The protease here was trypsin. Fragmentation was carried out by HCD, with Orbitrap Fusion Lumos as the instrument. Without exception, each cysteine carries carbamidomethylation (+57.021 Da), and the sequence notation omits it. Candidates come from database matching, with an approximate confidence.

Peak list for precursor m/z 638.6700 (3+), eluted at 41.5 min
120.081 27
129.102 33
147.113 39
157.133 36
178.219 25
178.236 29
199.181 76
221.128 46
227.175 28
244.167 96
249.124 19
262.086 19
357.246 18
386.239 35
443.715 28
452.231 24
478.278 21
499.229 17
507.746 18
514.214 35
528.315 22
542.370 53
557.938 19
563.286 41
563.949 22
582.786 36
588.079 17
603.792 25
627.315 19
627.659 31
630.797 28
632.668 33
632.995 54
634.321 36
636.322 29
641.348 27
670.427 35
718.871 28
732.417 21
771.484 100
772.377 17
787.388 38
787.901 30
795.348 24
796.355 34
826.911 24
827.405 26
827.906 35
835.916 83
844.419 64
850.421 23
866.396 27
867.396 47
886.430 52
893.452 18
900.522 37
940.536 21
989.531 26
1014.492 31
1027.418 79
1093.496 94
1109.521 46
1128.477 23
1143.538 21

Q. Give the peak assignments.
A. {"y1 +K": 147.113, "y2 +P": 244.167, "y3 +L": 357.246, "y5 +GK": 542.370, "y6 +Q": 670.427, "y7 +T": 771.484, "y7++": 386.239, "y8 +E": 900.522, "y12++": 718.871, "y13++ +H": 787.388, "y14++ +N": 844.419, "b2 +LI": 227.175, "b4 +NH": 478.278, "b5 +Y": 641.348, "b6 +M": 772.377, "b7 +N": 886.430, "b7++": 443.715, "b8 +Q": 1014.492, "b8++": 507.746, "b9 +E": 1143.538, "b14++": 835.916, "y1-H2O": 129.102, "b8-NH3++": 499.229, "b14-H2O++": 826.911, "b14-NH3++": 827.405, "a2": 199.181, "precursor-H2O+++": 632.668, "precursor-NH3+++": 632.995, "b14-NH3++ M+1": 827.906}

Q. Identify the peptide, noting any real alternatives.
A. {"LINHYMNQETQGKLPK": "99%"}

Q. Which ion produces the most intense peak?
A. Peak m/z 771.484 -> y7: the last 7 residues (TQGKLPK), charge 1+.

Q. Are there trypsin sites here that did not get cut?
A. 1: after K13.

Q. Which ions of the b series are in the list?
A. b2, b4, b5, b6, b7, b8, b9 and b14.